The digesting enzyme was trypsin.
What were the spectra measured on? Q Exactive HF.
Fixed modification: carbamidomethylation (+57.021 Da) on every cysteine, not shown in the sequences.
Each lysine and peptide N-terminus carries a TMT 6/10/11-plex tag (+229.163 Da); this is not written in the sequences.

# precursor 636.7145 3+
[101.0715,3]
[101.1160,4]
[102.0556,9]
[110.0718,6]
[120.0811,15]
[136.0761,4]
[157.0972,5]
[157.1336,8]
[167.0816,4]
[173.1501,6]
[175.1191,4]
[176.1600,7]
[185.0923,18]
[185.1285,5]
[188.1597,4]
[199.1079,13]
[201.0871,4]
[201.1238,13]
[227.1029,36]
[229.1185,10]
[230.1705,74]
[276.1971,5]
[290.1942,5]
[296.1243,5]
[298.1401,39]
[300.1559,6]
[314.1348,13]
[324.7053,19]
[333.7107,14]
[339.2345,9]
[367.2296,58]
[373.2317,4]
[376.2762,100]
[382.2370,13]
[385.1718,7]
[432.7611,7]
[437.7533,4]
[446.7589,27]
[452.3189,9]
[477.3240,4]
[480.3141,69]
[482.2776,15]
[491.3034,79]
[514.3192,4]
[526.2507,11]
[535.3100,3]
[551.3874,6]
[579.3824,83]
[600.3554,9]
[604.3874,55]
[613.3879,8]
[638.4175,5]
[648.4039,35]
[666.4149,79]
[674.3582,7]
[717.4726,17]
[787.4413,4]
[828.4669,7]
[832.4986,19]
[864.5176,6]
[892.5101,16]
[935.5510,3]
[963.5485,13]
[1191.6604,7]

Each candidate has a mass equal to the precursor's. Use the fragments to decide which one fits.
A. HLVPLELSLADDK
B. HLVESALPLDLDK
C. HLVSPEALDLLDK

C

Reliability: 0.99
Peaks accounted for:
  376.2762 y1
  579.3824 b3
  491.3034 y2
  666.4149 b4
  230.1705 tag ion
  480.3141 b2
  367.2296 b1
  604.3874 y3
  298.1401 internal PEA
  227.1029 internal PE
  648.4039 b4-H2O
  446.7589 b6++
  324.7053 b4-H2O++
  832.4986 y5
  185.0923 internal SP
  717.4726 y4
  892.5101 b6
  482.2776 b7++
  333.7107 b4++
  201.1238 internal LD-CO
  199.1079 internal PE-CO
  314.1348 internal SPE
  382.2370 b5++
  963.5485 b7
  526.2507 internal PEALD
  229.1185 internal LD
  102.0556 imm(E)
  339.2345 a1
  452.3189 a2
  157.1336 internal AL-CO
  1191.6604 b9
  385.1718 internal SPEA
  864.5176 a6
  300.1559 internal ALD
  110.0718 imm(H)
  551.3874 a3
  638.4175 a4
  157.0972 internal SP-CO
  296.1243 internal SPE-H2O
  290.1942 b3++
  185.1285 internal AL
  373.2317 b5-H2O++
  201.0871 internal EA
  167.0816 internal SP-H2O
  437.7533 b6-H2O++
  935.5510 a7